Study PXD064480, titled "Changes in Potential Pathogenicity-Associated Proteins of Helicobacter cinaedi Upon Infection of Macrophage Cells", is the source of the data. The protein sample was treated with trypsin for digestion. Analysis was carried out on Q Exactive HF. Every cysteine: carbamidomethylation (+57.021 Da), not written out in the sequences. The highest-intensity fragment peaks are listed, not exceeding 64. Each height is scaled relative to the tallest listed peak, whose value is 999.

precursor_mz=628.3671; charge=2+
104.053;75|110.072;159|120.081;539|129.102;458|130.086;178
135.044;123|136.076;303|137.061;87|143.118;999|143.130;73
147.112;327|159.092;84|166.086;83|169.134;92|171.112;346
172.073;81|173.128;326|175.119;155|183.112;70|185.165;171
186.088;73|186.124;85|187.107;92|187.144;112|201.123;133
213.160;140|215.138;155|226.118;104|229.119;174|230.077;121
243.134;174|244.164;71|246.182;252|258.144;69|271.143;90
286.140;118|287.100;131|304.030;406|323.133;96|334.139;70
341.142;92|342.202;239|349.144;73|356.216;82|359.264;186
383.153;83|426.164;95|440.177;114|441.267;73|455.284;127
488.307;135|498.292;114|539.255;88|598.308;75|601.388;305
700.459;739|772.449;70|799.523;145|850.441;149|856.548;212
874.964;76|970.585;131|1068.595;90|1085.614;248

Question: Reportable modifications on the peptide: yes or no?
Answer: The answer is no.

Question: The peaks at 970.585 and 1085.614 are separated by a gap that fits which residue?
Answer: The spacing comes out at 115.029. That corresponds to aspartate (D), residue mass 115.027.

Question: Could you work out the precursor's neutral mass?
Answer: 1254.720 Da, i.e. (m/z − 1.00728) × 2.

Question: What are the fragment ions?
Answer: 147.112: y(1) +K | 246.182: y(2) +V | 359.264: y(3) +I | 488.307: y(4) +E | 601.388: y(5) +L | 700.459: y(6) +V | 799.523: y(7) +V | 856.548: y(8) +G | 970.585: y(9) +N | 1085.614: y(10) +D | 171.112: b(2) +GL | 286.140: b(3) +D | 129.102: y(1)-H2O | 130.086: y(1)-NH3 | 1068.595: y(10)-NH3 | 383.153: b(4)-NH3 | 440.177: b(5)-NH3 | 143.118: a(2) | 258.144: a(3) | 185.165: VL-CO internal | 201.123: LD-CO internal | 213.160: VL internal | 215.138: LE-CO internal | 229.119: LD internal | 230.077: DN internal | 243.134: LE internal | 287.100: DNG internal | 342.202: VLE internal | 356.216: LEI internal | 441.267: VVLE internal | 455.284: VLEI internal

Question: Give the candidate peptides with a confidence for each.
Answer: GLDNGVVLEIVK
Posterior probability: 99%

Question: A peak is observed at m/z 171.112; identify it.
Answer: The peak at m/z 171.112 is the ion b(2), which here means the first 2 residues (GL), charge 1+.

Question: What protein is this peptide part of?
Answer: Transcription termination/antitermination protein NusA (nusA, A0AAI8MLH6), residues 16 to 27.